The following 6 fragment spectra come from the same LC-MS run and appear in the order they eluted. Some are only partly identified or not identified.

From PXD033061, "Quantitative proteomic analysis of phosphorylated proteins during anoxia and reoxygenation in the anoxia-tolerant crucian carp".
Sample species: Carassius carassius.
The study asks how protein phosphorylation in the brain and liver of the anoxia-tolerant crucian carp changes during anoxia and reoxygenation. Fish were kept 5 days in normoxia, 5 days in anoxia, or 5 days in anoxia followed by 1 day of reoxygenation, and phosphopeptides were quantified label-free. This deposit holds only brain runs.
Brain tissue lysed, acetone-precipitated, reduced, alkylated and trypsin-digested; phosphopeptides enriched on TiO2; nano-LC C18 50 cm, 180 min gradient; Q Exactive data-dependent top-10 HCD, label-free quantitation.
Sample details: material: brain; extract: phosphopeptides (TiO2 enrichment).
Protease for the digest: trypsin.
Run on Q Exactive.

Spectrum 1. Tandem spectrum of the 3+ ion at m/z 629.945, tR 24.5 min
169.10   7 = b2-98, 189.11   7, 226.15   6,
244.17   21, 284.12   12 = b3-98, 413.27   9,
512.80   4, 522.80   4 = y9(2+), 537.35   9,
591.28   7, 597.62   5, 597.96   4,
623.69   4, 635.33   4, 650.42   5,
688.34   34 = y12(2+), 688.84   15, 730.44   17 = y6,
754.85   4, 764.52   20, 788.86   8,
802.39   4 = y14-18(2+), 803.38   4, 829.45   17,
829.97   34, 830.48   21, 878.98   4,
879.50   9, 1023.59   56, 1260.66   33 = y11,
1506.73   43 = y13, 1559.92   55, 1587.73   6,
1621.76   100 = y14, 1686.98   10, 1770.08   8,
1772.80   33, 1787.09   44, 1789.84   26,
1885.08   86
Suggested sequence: S(ph)VDMDSEGEKPQMVKK
Estimated confidence: 90%
Modifications: phosphorylation on S1 | Intensity explained: 32% | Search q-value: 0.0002 | Measured neutral mass: 1886.813 Da

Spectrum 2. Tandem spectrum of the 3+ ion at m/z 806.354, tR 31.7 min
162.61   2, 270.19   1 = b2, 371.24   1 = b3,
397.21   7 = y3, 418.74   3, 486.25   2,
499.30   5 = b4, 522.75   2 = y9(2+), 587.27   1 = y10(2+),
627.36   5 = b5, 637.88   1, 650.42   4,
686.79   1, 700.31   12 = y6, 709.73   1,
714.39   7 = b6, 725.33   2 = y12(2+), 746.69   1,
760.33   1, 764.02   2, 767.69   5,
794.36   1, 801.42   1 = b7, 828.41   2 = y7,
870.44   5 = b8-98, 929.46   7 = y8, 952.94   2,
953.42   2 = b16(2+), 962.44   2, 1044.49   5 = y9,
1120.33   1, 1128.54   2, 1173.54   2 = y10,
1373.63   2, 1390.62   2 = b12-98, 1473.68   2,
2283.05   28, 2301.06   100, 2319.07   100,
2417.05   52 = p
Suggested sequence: RLTQQSSS(ph)FEEDTKSTDSYK
Estimated confidence: 95%
Modifications: phosphorylation on S8 | Intensity explained: 32% | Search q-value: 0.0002 | Measured neutral mass: 2416.040 Da

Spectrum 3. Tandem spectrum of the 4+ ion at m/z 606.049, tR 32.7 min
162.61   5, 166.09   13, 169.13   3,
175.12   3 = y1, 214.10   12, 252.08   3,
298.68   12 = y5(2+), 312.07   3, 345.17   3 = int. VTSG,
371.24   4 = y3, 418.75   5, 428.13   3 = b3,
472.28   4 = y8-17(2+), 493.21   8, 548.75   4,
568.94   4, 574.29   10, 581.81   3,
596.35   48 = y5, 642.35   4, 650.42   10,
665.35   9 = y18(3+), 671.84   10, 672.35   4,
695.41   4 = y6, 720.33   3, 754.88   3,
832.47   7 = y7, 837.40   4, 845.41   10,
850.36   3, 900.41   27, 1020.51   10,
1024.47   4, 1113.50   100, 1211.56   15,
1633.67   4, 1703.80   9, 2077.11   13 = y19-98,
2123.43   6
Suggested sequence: VM(ox)T(ph)PVTSGKTS(ph)PVKHVPQPVR
Estimated confidence: 45%
Could also be: VM(ox)TPVTSGKT(ph)S(ph)PVKHVPQPVR (10%); VM(ox)T(ph)PVTS(ph)GKTSPVKHVPQPVR (10%); VM(ox)T(ph)PVTSGKT(ph)SPVKHVPQPVR (10%); something else (25%)
The fragments leave the site open.
Measured neutral mass: 2420.167 Da

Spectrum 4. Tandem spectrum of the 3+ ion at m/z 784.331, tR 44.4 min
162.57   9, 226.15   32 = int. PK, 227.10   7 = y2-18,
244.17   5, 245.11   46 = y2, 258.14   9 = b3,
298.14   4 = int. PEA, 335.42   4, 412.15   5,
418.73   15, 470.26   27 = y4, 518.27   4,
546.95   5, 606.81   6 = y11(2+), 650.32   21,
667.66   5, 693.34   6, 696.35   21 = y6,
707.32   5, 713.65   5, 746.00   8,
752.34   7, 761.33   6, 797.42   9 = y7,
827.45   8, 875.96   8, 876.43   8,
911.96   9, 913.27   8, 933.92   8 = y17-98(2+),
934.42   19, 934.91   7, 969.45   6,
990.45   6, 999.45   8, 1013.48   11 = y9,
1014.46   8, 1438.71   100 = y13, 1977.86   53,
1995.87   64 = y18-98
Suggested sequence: SGIES(ph)DEDPEAKSETPEPKPE
Estimated confidence: 90%
Modifications: phosphorylation on S5 | Intensity explained: 57% | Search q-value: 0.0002 | Measured neutral mass: 2349.971 Da

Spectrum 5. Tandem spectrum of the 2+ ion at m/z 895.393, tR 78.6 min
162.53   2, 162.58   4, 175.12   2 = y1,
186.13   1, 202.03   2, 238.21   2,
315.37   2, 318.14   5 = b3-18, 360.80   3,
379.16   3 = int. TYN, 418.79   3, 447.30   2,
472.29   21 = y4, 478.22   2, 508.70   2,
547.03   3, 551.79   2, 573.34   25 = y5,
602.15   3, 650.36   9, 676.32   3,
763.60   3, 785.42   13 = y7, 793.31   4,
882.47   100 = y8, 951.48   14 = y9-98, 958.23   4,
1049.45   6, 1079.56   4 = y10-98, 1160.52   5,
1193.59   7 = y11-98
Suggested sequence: FSTYNQS(ph)PPDTPSLR
Estimated confidence: 99%
Modifications: phosphorylation on S7 | Intensity explained: 74% | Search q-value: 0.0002 | Measured neutral mass: 1788.771 Da

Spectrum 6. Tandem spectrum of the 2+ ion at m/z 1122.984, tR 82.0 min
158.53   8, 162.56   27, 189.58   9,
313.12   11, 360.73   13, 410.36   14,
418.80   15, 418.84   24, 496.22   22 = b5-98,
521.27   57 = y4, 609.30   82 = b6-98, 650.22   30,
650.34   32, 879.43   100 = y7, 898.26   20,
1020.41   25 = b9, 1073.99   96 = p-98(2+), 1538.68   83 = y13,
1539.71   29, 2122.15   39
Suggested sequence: TSTHS(ph)LPTDMSQPNFPYNK
Estimated confidence: 35%
Could also be: T(ph)STHSLPTDMSQPNFPYNK (20%); TS(ph)THSLPTDMSQPNFPYNK (20%); TST(ph)HSLPTDMSQPNFPYNK (15%)
The fragments leave the site open.
Measured neutral mass: 2243.953 Da